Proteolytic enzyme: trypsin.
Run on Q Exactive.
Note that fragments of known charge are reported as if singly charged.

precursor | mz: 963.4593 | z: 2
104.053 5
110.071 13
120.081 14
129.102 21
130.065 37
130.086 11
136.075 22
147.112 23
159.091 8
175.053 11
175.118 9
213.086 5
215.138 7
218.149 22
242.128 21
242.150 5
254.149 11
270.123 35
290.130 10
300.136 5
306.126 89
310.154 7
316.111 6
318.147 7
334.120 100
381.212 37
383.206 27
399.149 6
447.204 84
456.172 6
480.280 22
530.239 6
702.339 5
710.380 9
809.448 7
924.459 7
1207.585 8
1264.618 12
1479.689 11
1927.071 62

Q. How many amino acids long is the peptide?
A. Number of residues: 17.

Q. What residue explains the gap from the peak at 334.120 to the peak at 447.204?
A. Gap 113.084: leucine or isoleucine (L/I), residue mass 113.084.

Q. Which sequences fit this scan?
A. M[+15.9949]WITNGPDADVMVVYAK
Assignment confidence: confident, 99%

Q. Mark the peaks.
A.
334.120  b2
306.126  a2
447.204  b3
381.212  y3
270.123  b2-CH4SO
383.206  b3-CH4SO
147.112  y1
480.280  y4
218.149  y2
136.075  Imm-Y
129.102  y1-H2O
1264.618  y12
130.086  y1-NH3
710.380  y6
159.091  Imm-W
809.448  y7
215.138  int IT
530.239  b4-H2O
399.149  int PDAD
316.111  b2-H2O
104.053  Imm-M
213.086  int PD

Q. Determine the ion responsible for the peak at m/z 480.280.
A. The ion at m/z 480.280 is y4, corresponding to the last 4 residues (VYAK), charge 1+.

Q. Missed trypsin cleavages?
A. None were missed.

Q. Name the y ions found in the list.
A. y1, y2, y3, y4, y6, y7 and y12.